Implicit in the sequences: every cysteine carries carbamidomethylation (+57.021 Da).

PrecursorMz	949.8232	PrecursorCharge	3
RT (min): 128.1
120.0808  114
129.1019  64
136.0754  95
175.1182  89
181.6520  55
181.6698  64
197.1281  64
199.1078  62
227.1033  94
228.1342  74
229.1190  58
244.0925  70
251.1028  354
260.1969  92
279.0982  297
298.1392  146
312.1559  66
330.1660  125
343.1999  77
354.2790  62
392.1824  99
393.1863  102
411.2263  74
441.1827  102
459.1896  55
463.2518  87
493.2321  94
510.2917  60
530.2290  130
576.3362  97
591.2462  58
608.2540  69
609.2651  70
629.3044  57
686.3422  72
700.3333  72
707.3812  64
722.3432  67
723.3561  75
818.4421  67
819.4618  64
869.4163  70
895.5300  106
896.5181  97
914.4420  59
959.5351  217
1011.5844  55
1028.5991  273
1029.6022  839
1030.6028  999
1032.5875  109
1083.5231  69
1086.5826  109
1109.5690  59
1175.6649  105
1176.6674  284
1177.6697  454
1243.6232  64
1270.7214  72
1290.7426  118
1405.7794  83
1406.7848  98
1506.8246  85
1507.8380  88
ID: TGLAIDDIDTVEINEAFAPVVM(+15.99)AWLK (60%)
Neutral mass: 2846.448 Da
Peak assignments: {"F immonium": 120.08, "y1-H2O": 129.10, "y2": 260.20, "b4": 343.20, "b7": 686.34, "b9": 914.44, "y8": 959.54, "b12": 1243.62}
Probably co-isolated: DYLTDLFPILELGTSAK [z=2] - b2 279.10, b3 392.18, y5 463.25, b4 493.23, y6 576.34, b5 608.25, y10 1028.60, y11 1175.66

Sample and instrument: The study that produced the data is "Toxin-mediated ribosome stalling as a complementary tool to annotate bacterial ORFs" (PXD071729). Species: Mycobacterium tuberculosis H37Rv. Proteins were cut into peptides with trypsin. The instrument used was Orbitrap Eclipse.